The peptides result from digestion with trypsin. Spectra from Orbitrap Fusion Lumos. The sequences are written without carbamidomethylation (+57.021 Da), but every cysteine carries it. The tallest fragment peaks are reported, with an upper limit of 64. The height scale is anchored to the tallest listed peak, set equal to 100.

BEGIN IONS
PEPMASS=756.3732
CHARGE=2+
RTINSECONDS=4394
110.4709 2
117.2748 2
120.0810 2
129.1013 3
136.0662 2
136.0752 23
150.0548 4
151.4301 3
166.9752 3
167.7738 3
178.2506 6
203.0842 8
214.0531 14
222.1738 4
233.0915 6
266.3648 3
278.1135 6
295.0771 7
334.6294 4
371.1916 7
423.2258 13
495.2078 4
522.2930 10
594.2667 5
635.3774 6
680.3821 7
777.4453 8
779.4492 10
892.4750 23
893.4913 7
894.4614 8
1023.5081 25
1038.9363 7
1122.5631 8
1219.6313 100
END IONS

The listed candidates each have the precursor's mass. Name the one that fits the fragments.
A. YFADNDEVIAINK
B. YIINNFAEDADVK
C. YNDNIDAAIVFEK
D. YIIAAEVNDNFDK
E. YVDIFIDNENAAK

Candidate C. b and y ions matched to peaks: 0 for A, 0 for B, 6 for C, 0 for D and 0 for E.

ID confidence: 99%
Assignments:
ion	m/z
imm(F)	120.0810
y1-H2O	129.1013
imm(Y)	136.0752
b2	278.1135
internal IDAA	371.1916
y3	423.2258
y4	522.2930
y5	635.3774
y7	777.4453
y8	892.4750